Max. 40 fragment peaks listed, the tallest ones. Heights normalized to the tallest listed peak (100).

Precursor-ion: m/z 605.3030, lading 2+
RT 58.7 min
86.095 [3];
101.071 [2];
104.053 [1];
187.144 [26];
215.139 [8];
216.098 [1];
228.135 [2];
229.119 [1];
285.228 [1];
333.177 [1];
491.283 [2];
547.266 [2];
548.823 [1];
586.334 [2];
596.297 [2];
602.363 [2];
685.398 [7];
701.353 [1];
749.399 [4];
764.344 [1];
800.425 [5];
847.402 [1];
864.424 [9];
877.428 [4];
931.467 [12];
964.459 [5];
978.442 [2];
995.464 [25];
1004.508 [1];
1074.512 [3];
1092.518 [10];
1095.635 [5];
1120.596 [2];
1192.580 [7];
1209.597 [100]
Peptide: TLMDM(+15.99)RLSQV
Match probability: 99%
Precursor error: +1.7 ppm | Matched intensity: 91% | Bond coverage: 8 of 9 | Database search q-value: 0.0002 | Source protein: Pre-mRNA-processing factor 6 (PRPF6, O94906) | Taxon: Homo sapiens | Measured neutral mass: 1208.591 Da
Interpreted peaks:
  333.177 y(3)
  602.363 y(5)
  749.399 y(6)
  864.424 y(7)
  995.464 y(8)
  215.139 b(2)
  764.344 b(6)
  877.428 b(7)
  964.459 b(8)
  1092.518 b(9)
  228.135 y(2)-H2O
  229.119 y(2)-NH3
  685.398 y(6)-CH4SO
  800.425 y(7)-CH4SO
  847.402 y(7)-NH3
  931.467 y(8)-CH4SO
  978.442 y(8)-NH3
  1074.512 b(9)-H2O
  187.144 a(2)
  596.297 precursor-H2O++
  1209.597 precursor
  216.098 internal SQ
  86.095 immonium L/I
  101.071 immonium Q
  104.053 immonium M

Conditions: This sample is of Homo sapiens origin. Conditions of this sample: run type: fraction series; strain: SK-N-MC expressing HLA-A*02:01; material: cells; health: Ewing sarcoma; treatment: untreated; extract: HLA class I peptides (bb7.2 immunoprecipitation); fraction: 4. No digest: the peptides were measured without adding a protease. Mass spectrometer: Orbitrap Fusion.